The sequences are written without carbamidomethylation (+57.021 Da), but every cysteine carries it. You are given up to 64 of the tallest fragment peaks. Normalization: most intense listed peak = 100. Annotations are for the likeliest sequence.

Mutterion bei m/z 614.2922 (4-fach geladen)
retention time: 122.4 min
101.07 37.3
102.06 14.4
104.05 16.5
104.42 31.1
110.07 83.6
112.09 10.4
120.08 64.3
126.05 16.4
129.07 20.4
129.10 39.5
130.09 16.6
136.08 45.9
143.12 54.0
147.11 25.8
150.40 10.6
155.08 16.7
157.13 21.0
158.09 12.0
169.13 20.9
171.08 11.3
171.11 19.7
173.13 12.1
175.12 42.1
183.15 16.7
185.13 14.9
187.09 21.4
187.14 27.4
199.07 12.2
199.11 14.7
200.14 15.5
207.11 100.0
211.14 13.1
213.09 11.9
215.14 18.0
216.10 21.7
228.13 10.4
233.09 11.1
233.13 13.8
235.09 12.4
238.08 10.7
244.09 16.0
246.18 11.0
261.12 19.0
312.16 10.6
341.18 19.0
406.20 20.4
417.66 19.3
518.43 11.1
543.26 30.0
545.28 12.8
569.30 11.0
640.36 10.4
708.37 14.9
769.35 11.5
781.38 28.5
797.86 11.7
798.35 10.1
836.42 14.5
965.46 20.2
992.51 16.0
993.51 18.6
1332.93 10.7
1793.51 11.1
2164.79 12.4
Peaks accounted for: 175.12 [y1], 406.20 [y4], 543.26 [y5], 769.35 [y7], 216.10 [b2], 158.09 [y1-NH3], 199.07 [b2-NH3], 101.07 [a1], 102.06 [E immonium], 104.05 [M immonium], 110.07 [H immonium], 112.09 [R-NH3 immonium], 136.08 [Y immonium]
Interpretation: QSGLTLM(+15.99)LPHGYEGQGPEHSSGR, probability 90%
Chemical formula: C103H160N32O36S; Calculated mass: 2453.1394 Da; Error: +0.1 ppm; Explained intensity: 26%; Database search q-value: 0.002; Neutral mass: 2453.140 Da; Residues whose order the peaks leave open: Q1-S2, G3-G16, P17-E18, S20-G22

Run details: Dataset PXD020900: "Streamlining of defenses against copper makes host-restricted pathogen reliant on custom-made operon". Sample species: Bordetella bronchiseptica. The digestion used trypsin. The spectra were recorded on Q Exactive.